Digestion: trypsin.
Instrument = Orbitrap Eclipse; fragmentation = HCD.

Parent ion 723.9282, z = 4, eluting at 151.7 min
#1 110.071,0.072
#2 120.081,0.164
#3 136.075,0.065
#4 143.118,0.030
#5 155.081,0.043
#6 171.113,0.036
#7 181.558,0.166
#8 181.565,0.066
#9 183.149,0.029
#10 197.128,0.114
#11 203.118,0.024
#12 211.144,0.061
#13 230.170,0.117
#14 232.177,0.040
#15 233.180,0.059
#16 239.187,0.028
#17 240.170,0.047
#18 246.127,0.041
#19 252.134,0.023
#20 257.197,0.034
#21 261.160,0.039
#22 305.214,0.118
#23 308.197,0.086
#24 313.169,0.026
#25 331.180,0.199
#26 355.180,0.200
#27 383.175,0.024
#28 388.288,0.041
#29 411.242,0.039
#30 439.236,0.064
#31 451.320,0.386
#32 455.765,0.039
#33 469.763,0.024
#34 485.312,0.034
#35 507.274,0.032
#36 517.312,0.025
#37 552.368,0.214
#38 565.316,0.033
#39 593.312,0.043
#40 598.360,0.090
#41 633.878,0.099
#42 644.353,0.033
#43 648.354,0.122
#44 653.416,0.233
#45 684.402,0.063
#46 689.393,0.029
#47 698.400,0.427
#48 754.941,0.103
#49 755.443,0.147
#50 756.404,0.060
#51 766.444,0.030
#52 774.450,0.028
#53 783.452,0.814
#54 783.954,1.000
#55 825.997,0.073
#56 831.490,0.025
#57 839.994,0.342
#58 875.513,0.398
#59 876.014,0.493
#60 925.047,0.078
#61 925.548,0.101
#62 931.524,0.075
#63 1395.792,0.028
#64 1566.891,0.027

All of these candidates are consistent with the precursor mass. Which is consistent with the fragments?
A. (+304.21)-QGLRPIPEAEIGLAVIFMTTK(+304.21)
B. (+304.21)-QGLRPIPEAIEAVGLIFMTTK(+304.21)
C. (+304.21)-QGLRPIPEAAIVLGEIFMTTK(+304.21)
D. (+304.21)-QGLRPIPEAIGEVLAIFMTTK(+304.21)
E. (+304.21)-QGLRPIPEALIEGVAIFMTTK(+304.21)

Answer: A
The b and y ion matches total 14 for A, 10 for B, 8 for C, 9 for D and 9 for E.

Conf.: 0.99
Labelled peaks: y1 (451.320), y2 (552.368), y3 (653.416), y5 (931.524), b6++ (485.312), b8++ (598.360), b9++ (633.878), b10 (1395.792), b10++ (698.400), b11++ (754.941), b12++ (783.452), b13++ (839.994), b14++ (875.513), b15++ (925.047), y4-H2O (766.444), y10-NH3++ (684.402), b10-H2O++ (689.393), b12-H2O++ (774.450), int. GL-CO (143.118), int. GL (171.113), int. PI-CO (183.149), int. PI (211.144), int. IF (261.160), int. PIP (308.197), F immonium (120.081), tag ion (305.214), b11++ isotope (755.443), b12++ isotope (783.954), b14++ isotope (876.014), b15++ isotope (925.548)